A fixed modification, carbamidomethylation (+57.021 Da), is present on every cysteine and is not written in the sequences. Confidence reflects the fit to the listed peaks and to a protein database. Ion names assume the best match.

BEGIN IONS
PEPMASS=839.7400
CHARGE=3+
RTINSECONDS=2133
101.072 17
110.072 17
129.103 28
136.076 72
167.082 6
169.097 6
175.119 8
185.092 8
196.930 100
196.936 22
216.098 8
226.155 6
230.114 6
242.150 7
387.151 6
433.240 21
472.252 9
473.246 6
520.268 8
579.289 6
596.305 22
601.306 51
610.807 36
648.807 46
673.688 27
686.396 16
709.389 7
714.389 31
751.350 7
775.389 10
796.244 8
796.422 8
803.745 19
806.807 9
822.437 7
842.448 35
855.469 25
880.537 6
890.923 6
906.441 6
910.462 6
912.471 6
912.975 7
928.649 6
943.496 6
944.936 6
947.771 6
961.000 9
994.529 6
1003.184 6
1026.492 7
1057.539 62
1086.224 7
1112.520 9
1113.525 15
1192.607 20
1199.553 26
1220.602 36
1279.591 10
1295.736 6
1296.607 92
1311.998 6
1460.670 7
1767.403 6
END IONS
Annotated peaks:
* 101.072 = immonium Q
* 129.103 = y1-H2O
* 136.076 = immonium Y
* 167.082 = PS-H2O internal
* 185.092 = PS internal
* 216.098 = TN internal
* 230.114 = QT internal
* 242.150 = QL internal
* 387.151 = PSSD internal
* 433.240 = y4
* 472.252 = b9^2
* 473.246 = b5
* 520.268 = b10-H2O^2
* 596.305 = y5
* 601.306 = b6
* 610.807 = b11^2
* 648.807 = y12^2
* 686.396 = a7
* 709.389 = y6
* 714.389 = b7
* 796.422 = y7
* 842.448 = b8
* 910.462 = y8
* 943.496 = b9
* 1057.539 = b10
* 1112.520 = y10
* 1113.525 = y10+i
* 1192.607 = a11
* 1199.553 = y11
* 1220.602 = b11
* 1279.591 = y12-NH3
* 1296.607 = y12
First choice: ARSSAQLQTNYPSSDNSLYTNAK at M+1 (90%)
Modifications: none; Formula: C105H166N32O40; Explained intensity: 66%; Bond coverage: 14 of 22; Protein's organism: Homo sapiens; Precursor neutral mass: 2516.198 Da (M+1 peak); Stretches of unproven order: A1-A5, S14-D15, T20-K23

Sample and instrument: The specimen is from Homo sapiens. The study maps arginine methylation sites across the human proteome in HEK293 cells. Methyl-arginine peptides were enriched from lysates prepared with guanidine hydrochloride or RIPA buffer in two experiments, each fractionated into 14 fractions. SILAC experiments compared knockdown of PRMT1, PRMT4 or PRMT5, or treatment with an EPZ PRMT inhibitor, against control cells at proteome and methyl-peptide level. Experimental condition: strain: HEK293; material: cells; fraction: 05. Proteolysis was carried out with trypsin. Precursor fragmentation: HCD.